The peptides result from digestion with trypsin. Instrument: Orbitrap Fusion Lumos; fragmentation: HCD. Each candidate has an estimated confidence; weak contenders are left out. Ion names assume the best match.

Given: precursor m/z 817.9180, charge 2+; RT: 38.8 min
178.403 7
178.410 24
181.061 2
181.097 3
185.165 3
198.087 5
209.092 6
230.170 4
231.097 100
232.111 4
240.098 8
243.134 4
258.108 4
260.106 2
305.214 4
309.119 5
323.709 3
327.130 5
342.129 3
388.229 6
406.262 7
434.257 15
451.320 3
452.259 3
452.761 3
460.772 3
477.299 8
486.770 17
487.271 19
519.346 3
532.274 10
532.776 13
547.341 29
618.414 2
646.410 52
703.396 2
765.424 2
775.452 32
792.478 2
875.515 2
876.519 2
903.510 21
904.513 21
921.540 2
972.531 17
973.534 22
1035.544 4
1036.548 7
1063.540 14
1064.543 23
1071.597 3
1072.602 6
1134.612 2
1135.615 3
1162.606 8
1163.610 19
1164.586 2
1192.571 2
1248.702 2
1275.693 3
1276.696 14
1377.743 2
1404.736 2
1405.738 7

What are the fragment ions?
231.097 y2, 434.257 b1, 547.341 b2, 646.410 b3, 775.452 b4, 903.510 b5, 1063.540 b6, 1162.606 b7, 1275.693 b8, 1404.736 b9, 342.129 y3-H2O, 406.262 a1, 519.346 a2, 618.414 a3, 875.515 a5, 1035.544 a6, 1134.612 a7, 232.111 internal-C(cam)V-CO, 240.098 internal-EQ-H2O, 243.134 internal-LE, 258.108 internal-EQ, 260.106 internal-C(cam)V, 305.214 cleaved tag, 904.513 b5 iso1

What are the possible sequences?
(tmtpro)-EIVEQC(cam)VLEPD
Chance of being right: 0.99

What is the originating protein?
Cytosolic iron-sulfur assembly component 2A (CIAO2A, Q9H5X1), residues 150 to 160.

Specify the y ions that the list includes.
y2.